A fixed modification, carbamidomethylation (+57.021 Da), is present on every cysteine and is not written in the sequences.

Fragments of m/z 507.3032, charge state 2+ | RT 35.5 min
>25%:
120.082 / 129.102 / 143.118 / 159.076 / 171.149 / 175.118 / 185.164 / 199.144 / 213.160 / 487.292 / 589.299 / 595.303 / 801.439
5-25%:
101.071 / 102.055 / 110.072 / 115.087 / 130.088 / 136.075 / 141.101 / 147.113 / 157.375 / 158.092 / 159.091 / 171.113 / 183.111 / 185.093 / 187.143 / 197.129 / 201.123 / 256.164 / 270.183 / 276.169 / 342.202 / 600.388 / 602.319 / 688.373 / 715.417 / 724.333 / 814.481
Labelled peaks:
a2 185.164
y1 175.118
b2 213.160
y7 801.439
y5 589.299
y6 688.373
imm. E 102.055
int LVE 342.202
y1-NH3 158.092
Putative peptide: VLLVEVEGR
Conf.: likely
Close rivals: -

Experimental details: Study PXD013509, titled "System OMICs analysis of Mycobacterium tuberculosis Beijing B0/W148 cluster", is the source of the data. Species of origin: Mycobacterium tuberculosis. For digestion, trypsin was used. The spectra were recorded on Q Exactive.